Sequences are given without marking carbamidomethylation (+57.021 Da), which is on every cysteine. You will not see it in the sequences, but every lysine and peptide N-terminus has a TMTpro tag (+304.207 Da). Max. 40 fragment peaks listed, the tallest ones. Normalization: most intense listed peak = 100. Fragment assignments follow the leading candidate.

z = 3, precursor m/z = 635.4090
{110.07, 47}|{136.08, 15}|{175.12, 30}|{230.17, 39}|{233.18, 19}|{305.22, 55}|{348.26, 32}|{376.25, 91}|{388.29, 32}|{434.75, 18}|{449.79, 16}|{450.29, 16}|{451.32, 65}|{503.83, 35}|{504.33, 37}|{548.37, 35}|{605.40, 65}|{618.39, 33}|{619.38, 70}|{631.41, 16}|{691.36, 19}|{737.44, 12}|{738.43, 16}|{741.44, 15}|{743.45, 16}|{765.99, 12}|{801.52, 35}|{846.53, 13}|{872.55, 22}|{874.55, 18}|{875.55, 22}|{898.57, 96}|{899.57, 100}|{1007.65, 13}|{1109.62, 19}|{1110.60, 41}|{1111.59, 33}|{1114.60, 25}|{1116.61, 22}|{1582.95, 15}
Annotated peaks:
mz,ion
451.32,y1
548.37,y2
605.40,y3
801.52,y5
898.57,y6
449.79,y6^2
376.25,b1
503.83,b4^2
348.26,a1
631.41,int PTK
305.22,intact tag
450.29,y6^2 13C
504.33,b4^2 13C
899.57,y6 13C
Proposed sequence: APTKPPVGPK
Est. probability: 0.99
Modified residues: only the fixed ones; Formula: C70[13C]21H153N15[15N]6O21; Calculated mass: 1903.2077 Da; Explained intensity: 52%; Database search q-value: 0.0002; Source protein: ELL-associated factor 1 (EAF1, Q96JC9); Position in protein: 147-156; Species: Homo sapiens; Observed mass: 1903.205 Da

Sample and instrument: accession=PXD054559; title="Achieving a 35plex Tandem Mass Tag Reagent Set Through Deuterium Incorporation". Origin (species): Homo sapiens. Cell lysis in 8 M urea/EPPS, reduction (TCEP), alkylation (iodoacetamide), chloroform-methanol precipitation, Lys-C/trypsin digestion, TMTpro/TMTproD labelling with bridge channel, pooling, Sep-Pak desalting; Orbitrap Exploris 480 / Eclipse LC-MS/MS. Digestion was done with trypsin. Fragmentation | HCD.